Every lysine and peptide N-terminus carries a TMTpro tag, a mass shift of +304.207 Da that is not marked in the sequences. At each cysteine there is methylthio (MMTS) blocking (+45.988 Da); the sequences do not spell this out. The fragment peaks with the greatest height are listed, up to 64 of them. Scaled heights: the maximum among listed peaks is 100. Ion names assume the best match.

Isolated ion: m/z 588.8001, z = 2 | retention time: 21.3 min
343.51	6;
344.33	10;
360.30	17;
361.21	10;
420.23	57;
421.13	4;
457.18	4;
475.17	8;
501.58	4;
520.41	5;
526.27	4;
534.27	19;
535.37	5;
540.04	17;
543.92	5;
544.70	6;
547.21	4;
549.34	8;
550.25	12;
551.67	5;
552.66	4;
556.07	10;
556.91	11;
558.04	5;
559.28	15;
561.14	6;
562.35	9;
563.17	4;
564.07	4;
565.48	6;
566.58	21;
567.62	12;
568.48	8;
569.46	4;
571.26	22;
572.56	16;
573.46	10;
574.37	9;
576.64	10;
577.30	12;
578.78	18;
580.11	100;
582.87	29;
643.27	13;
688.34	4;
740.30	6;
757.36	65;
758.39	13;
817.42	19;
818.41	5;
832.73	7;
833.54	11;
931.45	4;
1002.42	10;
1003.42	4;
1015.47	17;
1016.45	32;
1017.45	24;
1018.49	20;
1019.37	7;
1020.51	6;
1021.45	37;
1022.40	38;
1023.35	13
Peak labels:
m/z 360.30: y3+ +NAR
m/z 643.27: y6+ +PGE
m/z 757.36: y7+ +N
m/z 420.23: b1+ +D
m/z 534.27: b2+ +N
m/z 688.34: b4+ +PG
m/z 817.42: b5+ +E
m/z 931.45: b6+ +N
m/z 1002.42: b7+ +A
m/z 740.30: y7-NH3+
m/z 580.11: precursor-H2O++
m/z 421.13: b1+ M+1
m/z 535.37: b2+ M+1
m/z 758.39: y7+ M+1
m/z 818.41: b5+ M+1
m/z 1003.42: b7+ M+1
Ranked matches:
1) DNPGENAR [98%]
PTMs: only the fixed ones; Formula: C41[13C]7H78N14[15N]2O18; Monoisotopic mass: 1175.5856 Da; Error: +0.1 ppm; Bonds covered: 6 of 7; Source protein: 3-hydroxy-3-methylglutaryl-coenzyme A reductase (HMGCR, P04035); Location: 829-836; Protein's organism: Homo sapiens; Stretches of unproven order: P3-G4

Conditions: Sampled organism(s): Homo sapiens. Recorded for this sample: strain: neuroblastoma cell line expressing inducible ALK-BirA*; material: cells; extract: streptavidin pull-down of biotinylated proteins. Proteins were proteolysed with trypsin. Precursors were fragmented using CID; instrument: Orbitrap Fusion Lumos. Fragment tolerance: 0.5 m/z.